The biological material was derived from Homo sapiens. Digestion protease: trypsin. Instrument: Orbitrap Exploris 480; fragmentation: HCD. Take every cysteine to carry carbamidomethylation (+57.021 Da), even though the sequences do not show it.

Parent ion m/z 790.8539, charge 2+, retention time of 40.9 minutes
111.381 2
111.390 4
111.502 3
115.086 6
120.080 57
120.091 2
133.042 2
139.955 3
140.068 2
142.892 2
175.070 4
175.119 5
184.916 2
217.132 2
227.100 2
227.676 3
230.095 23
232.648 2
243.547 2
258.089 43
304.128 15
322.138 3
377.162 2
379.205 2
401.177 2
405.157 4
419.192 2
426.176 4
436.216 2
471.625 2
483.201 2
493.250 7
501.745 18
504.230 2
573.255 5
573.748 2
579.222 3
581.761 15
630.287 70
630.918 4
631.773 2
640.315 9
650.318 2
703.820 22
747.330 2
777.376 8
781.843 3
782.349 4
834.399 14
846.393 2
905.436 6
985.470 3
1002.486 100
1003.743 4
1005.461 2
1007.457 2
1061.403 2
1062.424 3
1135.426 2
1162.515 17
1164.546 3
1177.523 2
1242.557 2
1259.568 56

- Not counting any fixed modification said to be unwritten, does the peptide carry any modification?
  Nope.

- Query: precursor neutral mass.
  1579.693 Da. Working: subtract the proton mass 1.00728 from the m/z, then multiply by 2.

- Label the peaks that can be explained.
  y1 +R 175.119, y3 +GF 379.205, y4 +N 493.250, y5 +F 640.315, y6 +H 777.376, y7 +G 834.399, y8 +A 905.436, y9 +P 1002.486, y9++ 501.745, y10 +C 1162.515, y10++ 581.761, y11 +P 1259.568, y11++ 630.287, y12++ +F 703.820, y13++ +S 747.330, b2 +SS 175.070, b3 +F 322.138, b4 +P 419.192, b5 +C 579.222, y9-NH3 985.470, y10-NH3++ 573.255, y11-NH3 1242.557, b3-H2O 304.128, b4-H2O 401.177, parent-H2O++ 781.843, parent-NH3++ 782.349, int. PC-CO 230.095, int. PC 258.089, int. FPC 405.157, int. PCPA 426.176, int. PCPAG 483.201, immonium F 120.080, immonium C(cam) 133.042

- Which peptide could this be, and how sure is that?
  SSFPCPAGHFNGFR, 99%

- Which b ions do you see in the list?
  b2, b3, b4 and b5.